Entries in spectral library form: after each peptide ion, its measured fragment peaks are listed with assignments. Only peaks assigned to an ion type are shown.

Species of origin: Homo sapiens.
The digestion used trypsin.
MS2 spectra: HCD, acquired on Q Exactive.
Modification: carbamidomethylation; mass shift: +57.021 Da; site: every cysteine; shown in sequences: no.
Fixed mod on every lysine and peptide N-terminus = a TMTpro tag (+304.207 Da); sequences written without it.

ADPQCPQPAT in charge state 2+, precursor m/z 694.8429
101.071, 6 Q immonium
120.066, 2 y1
173.092, 10 y2-18
191.102, 7 y2
270.145, 18 y3-18
288.155, 37 y3
305.214, 16 whole tag
348.257, 4 a1
376.251, 16 b1
386.149, 14 internal PQC
491.278, 100 b2
588.331, 4 b3
688.395, 9 a4
716.389, 31 b4
848.425, 12 a5
859.394, 2 b5-17
876.420, 16 b5
1073.538, 2 a7
1101.530, 3 b7
Probability correct: 99%

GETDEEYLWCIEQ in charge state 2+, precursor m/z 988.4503
102.055, 12 E immonium
136.076, 61 Y immonium
147.076, 24 y1
159.092, 59 W immonium
215.139, 4 internal IE-28
243.134, 5 internal IE
245.077, 3 internal DE
246.127, 40 internal CI-28
258.108, 38 y2-18
259.093, 5 y2-17
272.175, 2 internal LW-28
274.122, 15 internal CI
276.119, 9 y2
300.170, 5 internal LW
305.214, 3 whole tag
319.122, 5 internal WC-28
347.117, 16 internal WC
362.236, 5 b1
403.164, 11 internal CIE
460.201, 6 internal LWC
463.284, 3 a2
491.279, 14 b2
592.326, 10 b3
707.353, 34 b4
808.401, 4 a5
836.396, 30 b5
937.444, 12 a6
947.428, 3 b6-18
965.438, 100 b6
1100.506, 17 a7
1110.493, 3 b7-18
1128.501, 62 b7
1213.591, 6 a8
1223.573, 3 b8-18
1241.586, 32 b8
Probability correct: 99%